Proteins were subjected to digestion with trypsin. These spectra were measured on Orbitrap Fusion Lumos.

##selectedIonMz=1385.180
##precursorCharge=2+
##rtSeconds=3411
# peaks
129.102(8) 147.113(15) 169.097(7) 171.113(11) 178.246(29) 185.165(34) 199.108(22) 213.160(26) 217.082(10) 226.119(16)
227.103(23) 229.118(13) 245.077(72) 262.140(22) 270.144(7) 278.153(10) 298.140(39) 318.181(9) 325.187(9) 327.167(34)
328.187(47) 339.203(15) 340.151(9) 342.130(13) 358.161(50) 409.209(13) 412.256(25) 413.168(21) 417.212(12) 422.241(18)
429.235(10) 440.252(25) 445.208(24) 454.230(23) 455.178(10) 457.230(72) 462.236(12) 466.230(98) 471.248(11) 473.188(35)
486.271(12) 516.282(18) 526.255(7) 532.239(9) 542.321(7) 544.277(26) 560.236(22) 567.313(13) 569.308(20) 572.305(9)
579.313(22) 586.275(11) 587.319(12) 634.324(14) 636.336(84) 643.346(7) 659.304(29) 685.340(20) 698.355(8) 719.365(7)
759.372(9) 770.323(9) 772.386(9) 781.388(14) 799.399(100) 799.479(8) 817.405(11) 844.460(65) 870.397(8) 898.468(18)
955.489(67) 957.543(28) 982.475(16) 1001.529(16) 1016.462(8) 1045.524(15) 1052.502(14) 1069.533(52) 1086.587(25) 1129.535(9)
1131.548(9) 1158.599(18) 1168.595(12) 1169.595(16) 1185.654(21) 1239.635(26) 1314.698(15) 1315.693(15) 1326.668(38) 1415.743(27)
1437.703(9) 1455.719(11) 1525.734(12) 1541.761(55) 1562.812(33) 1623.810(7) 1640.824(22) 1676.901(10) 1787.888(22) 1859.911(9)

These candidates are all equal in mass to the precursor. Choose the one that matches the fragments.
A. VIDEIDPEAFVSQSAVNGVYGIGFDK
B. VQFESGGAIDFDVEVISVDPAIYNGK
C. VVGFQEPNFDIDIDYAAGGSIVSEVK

Answer: A
The b and y ion matches total 22 for A, 2 for B and 1 for C.

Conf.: 99%
Peak labels:
129.10,y1-H2O
147.11,y1
171.11,internal AV
185.17,a2
199.11,internal PE-CO
213.16,b2
217.08,internal DE-CO
227.10,internal PE
229.12,internal ID
245.08,internal DE
262.14,y2
298.14,internal PEA
318.18,internal AFV
328.19,b3
340.15,internal IDE-H2O
342.13,internal DPE
358.16,internal IDE
409.21,y3
413.17,internal DPEA
429.24,a4
445.21,internal PEAF
457.23,b4
462.24,internal FVSQ
466.23,y4
471.25,internal IDEI
473.19,internal DEID
544.28,internal PEAFV
579.31,y5
636.34,y6
685.34,b6
781.39,y7-H2O
799.40,y7
898.47,y8
955.49,y9
982.48,b9
1052.50,y10-NH3
1069.53,y10
1129.54,b10
1168.60,y11
1169.60,y11 M+1
1239.64,y12
1326.67,y13
1437.70,y14-NH3
1541.76,y15
1623.81,y16-NH3
1640.82,y16
1787.89,y17